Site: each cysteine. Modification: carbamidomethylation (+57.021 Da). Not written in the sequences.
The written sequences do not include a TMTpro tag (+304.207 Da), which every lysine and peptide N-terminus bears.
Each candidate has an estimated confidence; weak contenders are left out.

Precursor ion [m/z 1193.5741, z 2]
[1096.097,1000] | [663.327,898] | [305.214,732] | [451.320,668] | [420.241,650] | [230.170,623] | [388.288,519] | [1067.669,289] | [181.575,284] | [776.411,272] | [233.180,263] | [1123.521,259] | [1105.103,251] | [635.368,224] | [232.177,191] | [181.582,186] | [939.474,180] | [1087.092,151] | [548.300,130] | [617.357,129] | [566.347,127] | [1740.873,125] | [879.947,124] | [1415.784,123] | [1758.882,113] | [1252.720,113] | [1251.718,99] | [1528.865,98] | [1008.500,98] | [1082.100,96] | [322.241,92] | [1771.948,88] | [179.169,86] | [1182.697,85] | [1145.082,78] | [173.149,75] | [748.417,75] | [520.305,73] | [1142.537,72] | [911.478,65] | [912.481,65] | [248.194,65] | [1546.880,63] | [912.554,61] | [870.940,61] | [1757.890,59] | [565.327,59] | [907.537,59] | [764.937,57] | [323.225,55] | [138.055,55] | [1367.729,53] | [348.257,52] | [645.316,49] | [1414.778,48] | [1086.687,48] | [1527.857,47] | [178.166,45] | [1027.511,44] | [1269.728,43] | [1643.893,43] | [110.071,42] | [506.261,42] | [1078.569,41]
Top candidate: DQDLYS(+79.97)DKS(+79.97)DK (confident, 99%)
Modified residues: phosphorylation on S6 and phosphorylation on S9 | Molecular formula: C78[13C]21H161N17[15N]6O39P2 | Intensity explained: 46% | Species: Mus musculus | Neutral mass: 2385.134 Da
Matched peaks:
[1096.097,1000] ? | [663.327,898] b3 | [305.214,732] tag ion | [451.320,668] y1 | [420.241,650] b1 | [230.170,623] ? | [388.288,519] ? | [1067.669,289] y4-H3PO4 | [181.575,284] ? | [776.411,272] b4 | [233.180,263] ? | [1123.521,259] b7-H3PO4 | [1105.103,251] ? | [635.368,224] y3-H3PO4 | [232.177,191] ? | [181.582,186] ? | [939.474,180] b5 | [1087.092,151] ? | [548.300,130] b2 | [617.357,129] ? | [566.347,127] y2 | [1740.873,125] y9-H3PO4 | [879.947,124] ? | [1415.784,123] ? | [1758.882,113] ? | [1252.720,113] ? | [1251.718,99] ? | [1528.865,98] ? | [1008.500,98] b6-H3PO4 | [1082.100,96] ? | [322.241,92] ? | [1771.948,88] ? | [179.169,86] ? | [1182.697,85] y5-H3PO4 | [1145.082,78] ? | [173.149,75] ? | [748.417,75] a4 | [520.305,73] a2 | [1142.537,72] ? | [911.478,65] a5 | [912.481,65] a5 13C | [248.194,65] ? | [1546.880,63] ? | [912.554,61] ? | [870.940,61] y9-H3PO4++ | [1757.890,59] ? | [565.327,59] ? | [907.537,59] ? | [764.937,57] ? | [323.225,55] ? | [138.055,55] ? | [1367.729,53] ? | [348.257,52] ? | [645.316,49] b3-H2O | [1414.778,48] ? | [1086.687,48] ? | [1527.857,47] ? | [178.166,45] ? | [1027.511,44] ? | [1269.728,43] ? | [1643.893,43] ? | [110.071,42] ? | [506.261,42] ? | [1078.569,41] ?

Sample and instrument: The biological source of the sample is Mus musculus. The study asks how the Parkinson's disease-linked LRRK2 G2019S variant, and a kinase-dead D1994A mutant, change LRRK2 substrate phosphorylation in mouse bone marrow-derived macrophages after lysosomal damage. Wild-type and mutant macrophages, untreated or treated with LLOMe, were compared by TMTpro 16-plex proteomics and phosphoproteomics with four replicates per condition. Sample details: material: bone marrow-derived macrophages. Digest: trypsin. Fragmentation: HCD; instrument: Orbitrap Eclipse.